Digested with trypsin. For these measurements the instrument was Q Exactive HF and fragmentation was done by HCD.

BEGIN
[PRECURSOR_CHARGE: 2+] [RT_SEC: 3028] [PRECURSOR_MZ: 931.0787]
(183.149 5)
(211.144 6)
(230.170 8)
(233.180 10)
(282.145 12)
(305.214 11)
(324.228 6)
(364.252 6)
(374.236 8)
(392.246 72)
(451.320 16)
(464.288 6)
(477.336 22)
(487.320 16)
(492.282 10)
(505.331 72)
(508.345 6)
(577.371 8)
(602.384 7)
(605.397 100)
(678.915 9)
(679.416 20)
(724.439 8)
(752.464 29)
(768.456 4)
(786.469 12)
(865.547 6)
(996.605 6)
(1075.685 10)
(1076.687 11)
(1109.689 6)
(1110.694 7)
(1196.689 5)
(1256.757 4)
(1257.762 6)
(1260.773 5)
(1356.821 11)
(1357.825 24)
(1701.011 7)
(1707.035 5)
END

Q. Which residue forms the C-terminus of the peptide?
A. Residue: lysine (K).

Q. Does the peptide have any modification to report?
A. The answer is yes: a TMTpro tag on the N-terminus and a TMTpro tag on K12.

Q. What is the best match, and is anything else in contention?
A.
  [+304.2071]-SLPPSPLLFPGK[+304.2071]	high, 99%

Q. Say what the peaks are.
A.
605.40  y3
392.25  b1
505.33  b2
752.46  y4
477.34  a2
487.32  b2-H2O
451.32  y1
786.47  b5
282.15  int(PPS)
305.21  whole tag
1356.82  y10
1076.69  y7 M+1
1075.69  y7
492.28  int(PPSPL)
678.92  y10^2
602.38  b3
1110.69  b8 M+1
211.14  int(LP)
865.55  y5
324.23  int(PLL)
364.25  a1
1109.69  b8
996.61  b7
508.35  y2
183.15  int(LP-CO)
768.46  b5-H2O
1256.76  b9

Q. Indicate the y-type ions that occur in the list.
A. y1, y2, y3, y4, y5, y7 and y10.

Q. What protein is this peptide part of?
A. NHL repeat-containing protein 2 (NHLRC2, Q8NBF2), residues 217 to 228.